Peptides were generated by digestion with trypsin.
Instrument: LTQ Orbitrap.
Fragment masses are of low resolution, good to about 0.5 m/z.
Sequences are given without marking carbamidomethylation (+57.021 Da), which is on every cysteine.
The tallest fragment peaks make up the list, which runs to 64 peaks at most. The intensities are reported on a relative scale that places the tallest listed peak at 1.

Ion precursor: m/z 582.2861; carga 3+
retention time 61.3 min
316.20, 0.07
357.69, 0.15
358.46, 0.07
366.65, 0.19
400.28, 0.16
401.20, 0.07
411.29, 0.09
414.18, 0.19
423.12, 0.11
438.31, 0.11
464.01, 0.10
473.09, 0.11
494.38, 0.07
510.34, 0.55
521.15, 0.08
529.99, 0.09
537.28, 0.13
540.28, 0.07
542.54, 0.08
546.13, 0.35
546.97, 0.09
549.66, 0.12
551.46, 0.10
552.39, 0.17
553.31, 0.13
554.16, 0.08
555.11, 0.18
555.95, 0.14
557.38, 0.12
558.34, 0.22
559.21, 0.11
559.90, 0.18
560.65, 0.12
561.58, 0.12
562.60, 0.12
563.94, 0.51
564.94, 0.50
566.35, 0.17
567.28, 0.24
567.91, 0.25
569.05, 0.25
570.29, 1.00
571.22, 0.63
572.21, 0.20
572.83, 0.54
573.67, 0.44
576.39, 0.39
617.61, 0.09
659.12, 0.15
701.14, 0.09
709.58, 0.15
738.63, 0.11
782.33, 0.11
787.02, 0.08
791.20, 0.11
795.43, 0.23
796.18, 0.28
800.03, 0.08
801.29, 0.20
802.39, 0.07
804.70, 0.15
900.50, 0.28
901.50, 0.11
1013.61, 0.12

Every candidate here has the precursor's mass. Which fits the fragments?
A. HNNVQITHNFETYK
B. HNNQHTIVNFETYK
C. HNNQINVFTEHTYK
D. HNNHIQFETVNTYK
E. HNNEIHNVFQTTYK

HNNQHTIVNFETYK, candidate B. Count of matched b and y ions: 9 for A, 15 for B, 4 for C, 6 for D and 7 for E.

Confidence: very strong, 99%
Peak annotations: {"prec-H2O(3+)": 576.39, "y7": 900.50, "y6": 801.29, "b6(2+)": 366.65, "y13(2+)": 804.70, "y8": 1013.61, "y7 M+1": 901.50, "b7(2+)": 423.12, "y3": 411.29, "b9(2+)": 529.99, "b13(2+)": 800.03, "b4": 494.38, "y4": 540.28, "y6 M+1": 802.39, "b5(2+)": 316.20}